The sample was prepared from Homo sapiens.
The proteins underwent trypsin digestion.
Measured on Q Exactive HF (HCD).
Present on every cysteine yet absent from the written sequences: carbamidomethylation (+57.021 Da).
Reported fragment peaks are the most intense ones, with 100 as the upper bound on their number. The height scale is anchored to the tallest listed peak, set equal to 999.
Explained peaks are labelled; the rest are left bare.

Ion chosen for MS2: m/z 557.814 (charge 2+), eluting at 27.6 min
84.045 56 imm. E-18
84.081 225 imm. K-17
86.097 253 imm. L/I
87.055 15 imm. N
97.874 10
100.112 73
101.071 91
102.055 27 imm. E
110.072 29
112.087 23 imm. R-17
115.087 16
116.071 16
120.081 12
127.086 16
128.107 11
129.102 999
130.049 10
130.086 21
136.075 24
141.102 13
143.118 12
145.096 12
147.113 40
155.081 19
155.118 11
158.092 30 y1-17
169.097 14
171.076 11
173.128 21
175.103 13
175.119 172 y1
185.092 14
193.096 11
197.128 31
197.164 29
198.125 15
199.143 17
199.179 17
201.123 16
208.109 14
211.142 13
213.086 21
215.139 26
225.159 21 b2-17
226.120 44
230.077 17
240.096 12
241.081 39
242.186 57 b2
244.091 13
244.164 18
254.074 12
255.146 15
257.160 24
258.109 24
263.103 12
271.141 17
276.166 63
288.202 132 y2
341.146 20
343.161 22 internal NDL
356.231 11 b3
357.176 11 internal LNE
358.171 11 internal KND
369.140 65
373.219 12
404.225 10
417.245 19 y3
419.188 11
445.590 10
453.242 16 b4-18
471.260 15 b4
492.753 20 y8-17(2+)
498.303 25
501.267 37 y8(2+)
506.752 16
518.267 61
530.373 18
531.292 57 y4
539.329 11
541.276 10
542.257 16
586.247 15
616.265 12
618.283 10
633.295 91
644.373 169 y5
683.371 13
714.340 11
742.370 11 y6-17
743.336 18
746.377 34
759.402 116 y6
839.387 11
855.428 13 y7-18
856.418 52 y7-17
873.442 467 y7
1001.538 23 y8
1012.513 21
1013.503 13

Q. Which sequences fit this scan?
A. LKNDLNELR
ID confidence: confident

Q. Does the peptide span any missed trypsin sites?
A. 1, namely after K2.

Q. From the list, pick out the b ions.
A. b2, b3 and b4.

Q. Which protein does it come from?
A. Unconventional myosin-Vb (MYO5B, Q9ULV0), residues 1212 to 1220.